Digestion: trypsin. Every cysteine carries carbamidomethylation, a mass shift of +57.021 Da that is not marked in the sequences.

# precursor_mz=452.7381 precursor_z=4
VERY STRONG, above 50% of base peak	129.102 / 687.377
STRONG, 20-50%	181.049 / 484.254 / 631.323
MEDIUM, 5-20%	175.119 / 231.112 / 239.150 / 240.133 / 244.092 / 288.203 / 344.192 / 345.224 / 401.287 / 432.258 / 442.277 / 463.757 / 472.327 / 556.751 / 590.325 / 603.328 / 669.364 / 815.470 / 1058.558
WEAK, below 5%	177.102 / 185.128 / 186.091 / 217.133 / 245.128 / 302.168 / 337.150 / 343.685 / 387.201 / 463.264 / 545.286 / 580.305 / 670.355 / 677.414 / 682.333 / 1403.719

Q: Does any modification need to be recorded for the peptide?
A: No modification to report.

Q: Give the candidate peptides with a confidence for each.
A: EFKPFTDQKPGTSGLR
Reliability: 98%
Other contenders: n/a

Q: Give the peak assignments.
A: [(687.377, "y7"), (484.254, "b4-H2O"), (631.323, "b5-H2O"), (345.224, "y3"), (432.258, "y4"), (175.119, "y1"), (815.470, "y8"), (669.364, "y7-H2O"), (590.325, "y6"), (288.203, "y2"), (1058.558, "y10"), (344.192, "y7^2"), (244.092, "DQ internal"), (463.757, "y9-NH3^2"), (1403.719, "y13"), (217.133, "PF-CO internal"), (580.305, "y11^2"), (463.264, "y9-H2O^2"), (245.128, "PF internal"), (670.355, "y7-NH3")]

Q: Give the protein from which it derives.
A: Phosphoglucomutase (SMACR_04221, A0A8S8ZTC5), residues 7 to 22.